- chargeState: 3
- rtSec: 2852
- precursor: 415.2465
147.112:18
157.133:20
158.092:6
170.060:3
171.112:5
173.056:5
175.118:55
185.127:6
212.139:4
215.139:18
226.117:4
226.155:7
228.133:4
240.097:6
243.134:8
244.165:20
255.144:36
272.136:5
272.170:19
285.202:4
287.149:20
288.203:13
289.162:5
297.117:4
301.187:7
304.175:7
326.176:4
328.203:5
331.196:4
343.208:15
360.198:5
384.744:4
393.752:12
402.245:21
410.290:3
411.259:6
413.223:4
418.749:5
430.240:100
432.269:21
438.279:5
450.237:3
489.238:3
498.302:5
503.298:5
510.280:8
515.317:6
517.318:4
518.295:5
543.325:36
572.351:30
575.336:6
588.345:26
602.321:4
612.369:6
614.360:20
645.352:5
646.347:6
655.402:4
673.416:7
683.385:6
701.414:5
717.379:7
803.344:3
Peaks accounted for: 157.133 is AL-CO internal; 158.092 is y1-NH3; 175.118 is y1; 185.127 is AL internal; 226.155 is KP internal; 255.144 is y2-NH3; 272.170 is y2; 285.202 is RK internal; 287.149 is b2-NH3; 304.175 is b2; 326.176 is y3-NH3; 343.208 is y3; 430.240 is y4; 432.269 is b3; 543.325 is y5; 612.369 is b5-H2O; 614.360 is y6; 673.416 is a6; 701.414 is b6
Putative peptide: FRKPTALSAPR
Estimated confidence: 0.99
Also possible: none in contention
Mods: none
Mass error: -1.6 ppm
Protein match: MOB kinase activator 3A (MOB3A, Q96BX8)
Location: 107-117
Species: Homo sapiens
Observed mass: 1242.718 Da

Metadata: The sample under study is from Homo sapiens. Sample conditions: material: primary meningeal cells; extract: tryptic digest, total proteome. Proteins were subjected to digestion with trypsin. Spectra were acquired on Q Exactive HF.